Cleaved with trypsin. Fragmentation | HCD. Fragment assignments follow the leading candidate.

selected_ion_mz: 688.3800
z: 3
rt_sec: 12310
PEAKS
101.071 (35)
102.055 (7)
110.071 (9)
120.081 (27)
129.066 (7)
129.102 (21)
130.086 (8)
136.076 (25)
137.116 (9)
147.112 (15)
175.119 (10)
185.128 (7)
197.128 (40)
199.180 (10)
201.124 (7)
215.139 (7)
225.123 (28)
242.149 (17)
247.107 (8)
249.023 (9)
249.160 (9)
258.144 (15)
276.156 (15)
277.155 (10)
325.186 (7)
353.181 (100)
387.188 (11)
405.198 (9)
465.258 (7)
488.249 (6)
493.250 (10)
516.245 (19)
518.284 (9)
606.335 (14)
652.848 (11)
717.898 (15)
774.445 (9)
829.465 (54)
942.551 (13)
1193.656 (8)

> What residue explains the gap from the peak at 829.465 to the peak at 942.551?
The spacing of 113.086 matches leucine or isoleucine (L/I), whose residue mass is 113.084.

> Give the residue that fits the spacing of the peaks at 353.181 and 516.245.
A difference of 163.064 is observed; it matches tyrosine (Y), residue mass 163.063.

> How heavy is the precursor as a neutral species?
Result 2062.118 Da; calc: (m/z − 1.00728) × 3.

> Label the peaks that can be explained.
| m/z | ion |
|---|---|
| 101.071 | Q immonium |
| 102.055 | E immonium |
| 110.071 | H immonium |
| 129.102 | y1-H2O |
| 130.086 | y1-NH3 |
| 136.076 | Y immonium |
| 147.112 | y1 |
| 197.128 | a2 |
| 215.139 | TL internal |
| 225.123 | b2 |
| 242.149 | LQ internal |
| 249.160 | YL-CO internal |
| 258.144 | y2-H2O |
| 276.156 | y2 |
| 277.155 | YL internal |
| 325.186 | a3 |
| 353.181 | b3 |
| 387.188 | y3-H2O |
| 405.198 | y3 |
| 488.249 | a4 |
| 493.250 | LQNH internal |
| 516.245 | b4 |
| 518.284 | y4 |
| 652.848 | y11-NH3++ |
| 717.898 | y12++ |
| 774.445 | y13++ |
| 829.465 | y7 |
| 942.551 | y8 |
| 1193.656 | y10 |

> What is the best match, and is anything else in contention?
[-17.0265]-QLQYLLQNHLPTLLEEK (confidence 99%)

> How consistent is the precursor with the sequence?
The deviation from the calculated m/z of 688.3772 is +4.0 ppm.

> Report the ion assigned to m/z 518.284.
The signal at m/z 518.284 is annotated y4: the last 4 residues (LEEK), charge 1+.

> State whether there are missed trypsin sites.
Zero missed sites.

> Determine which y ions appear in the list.
y1, y2, y3, y4, y7, y8, y10, y12 and y13.